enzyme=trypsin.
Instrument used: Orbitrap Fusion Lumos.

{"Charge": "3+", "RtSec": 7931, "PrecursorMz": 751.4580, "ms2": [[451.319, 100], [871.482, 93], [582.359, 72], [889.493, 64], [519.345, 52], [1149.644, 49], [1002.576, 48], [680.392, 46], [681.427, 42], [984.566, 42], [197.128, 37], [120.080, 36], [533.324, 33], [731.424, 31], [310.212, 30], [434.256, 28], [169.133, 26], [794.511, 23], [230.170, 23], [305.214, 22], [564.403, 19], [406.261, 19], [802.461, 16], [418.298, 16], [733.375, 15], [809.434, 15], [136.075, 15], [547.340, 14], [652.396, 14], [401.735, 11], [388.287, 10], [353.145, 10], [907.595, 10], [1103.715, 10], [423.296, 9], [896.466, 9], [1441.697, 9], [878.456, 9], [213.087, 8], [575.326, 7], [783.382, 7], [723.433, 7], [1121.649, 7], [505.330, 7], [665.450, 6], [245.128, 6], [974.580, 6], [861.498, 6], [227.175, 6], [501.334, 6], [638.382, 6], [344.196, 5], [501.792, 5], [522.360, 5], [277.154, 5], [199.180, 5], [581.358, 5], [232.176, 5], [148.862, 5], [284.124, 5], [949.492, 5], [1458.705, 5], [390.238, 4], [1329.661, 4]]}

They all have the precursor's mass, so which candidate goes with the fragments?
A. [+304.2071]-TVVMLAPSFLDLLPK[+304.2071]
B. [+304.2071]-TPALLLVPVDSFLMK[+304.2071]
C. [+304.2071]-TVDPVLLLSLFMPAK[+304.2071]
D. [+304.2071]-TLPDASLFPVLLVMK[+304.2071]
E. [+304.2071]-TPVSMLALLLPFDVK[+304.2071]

D: [+304.2071]-TLPDASLFPVLLVMK[+304.2071].

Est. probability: 99%
Peaks accounted for:
120.080	imm(F)
169.133	int. PV-CO
197.128	int. PV
199.180	int. LL-CO
213.087	int. PD
227.175	int. LL
245.128	int. FP
284.124	int. PDA
305.214	whole tag
310.212	int. PVL
344.196	int. FPV
406.261	b1
423.296	int. PVLL
451.319	y1
501.334	b2-H2O
519.345	b2
522.360	int. PVLLV
582.359	y2
681.427	y3
731.424	b4
794.511	y4
802.461	b5
861.498	a6
871.482	b6-H2O
889.493	b6
907.595	y5
974.580	a7
984.566	b7-H2O
1002.576	b7
1103.715	y7
1121.649	a8
1149.644	b8